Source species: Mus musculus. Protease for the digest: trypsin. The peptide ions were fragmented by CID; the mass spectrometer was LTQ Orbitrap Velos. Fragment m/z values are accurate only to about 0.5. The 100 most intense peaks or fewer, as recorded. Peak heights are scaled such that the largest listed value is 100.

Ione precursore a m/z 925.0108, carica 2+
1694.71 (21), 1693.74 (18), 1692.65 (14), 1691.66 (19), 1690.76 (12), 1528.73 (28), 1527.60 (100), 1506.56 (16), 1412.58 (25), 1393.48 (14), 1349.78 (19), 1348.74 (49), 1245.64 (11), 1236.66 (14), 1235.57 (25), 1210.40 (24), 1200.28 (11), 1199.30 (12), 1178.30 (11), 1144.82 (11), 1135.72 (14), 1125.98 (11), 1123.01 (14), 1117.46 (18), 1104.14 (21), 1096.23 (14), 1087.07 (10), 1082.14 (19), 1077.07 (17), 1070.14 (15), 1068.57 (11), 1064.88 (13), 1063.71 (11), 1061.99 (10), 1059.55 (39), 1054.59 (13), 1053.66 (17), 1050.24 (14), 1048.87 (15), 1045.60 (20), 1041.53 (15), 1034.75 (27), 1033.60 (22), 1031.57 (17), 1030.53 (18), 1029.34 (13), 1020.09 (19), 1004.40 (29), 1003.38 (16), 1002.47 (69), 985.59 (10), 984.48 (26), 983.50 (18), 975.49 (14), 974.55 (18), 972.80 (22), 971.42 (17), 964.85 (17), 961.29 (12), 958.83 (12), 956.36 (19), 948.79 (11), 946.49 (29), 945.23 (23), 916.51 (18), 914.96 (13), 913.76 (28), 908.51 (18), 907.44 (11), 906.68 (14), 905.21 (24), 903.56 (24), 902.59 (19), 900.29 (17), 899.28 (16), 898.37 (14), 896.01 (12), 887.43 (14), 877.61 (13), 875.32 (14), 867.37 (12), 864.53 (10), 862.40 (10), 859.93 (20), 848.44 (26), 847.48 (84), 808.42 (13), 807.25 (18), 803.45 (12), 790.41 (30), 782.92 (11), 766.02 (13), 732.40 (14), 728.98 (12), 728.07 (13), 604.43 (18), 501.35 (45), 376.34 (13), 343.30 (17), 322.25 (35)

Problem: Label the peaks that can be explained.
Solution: 376.34 = y1 +K(tmt) | 604.43 = y2 +C(nem) | 790.41 = y3 +W | 903.56 = y4 +I | 974.55 = y5 +A | 1235.57 = y8 +GGF | 1348.74 = y9 +I | 732.40 = y10(2+) +D | 501.35 = b3 +(tmt)-VGD | 946.49 = b8 | 1059.55 = b9 +I | 1245.64 = b10 +W | 1041.53 = b9-H2O | 847.48 = a7 | 975.49 = y5 iso1 | 1236.66 = y8 iso1 | 1349.78 = y9 iso1

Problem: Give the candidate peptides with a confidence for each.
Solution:
  (tmt)-VGDIGGFAIWC(nem)K(tmt), 0.99

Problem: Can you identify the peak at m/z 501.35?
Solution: The peak at m/z 501.35 belongs to b3, i.e. the first 3 residues (VGD), charge 1+.

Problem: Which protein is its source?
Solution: Multivesicular body subunit 12A (Mvb12a, Q78HU3), residues 135 to 146.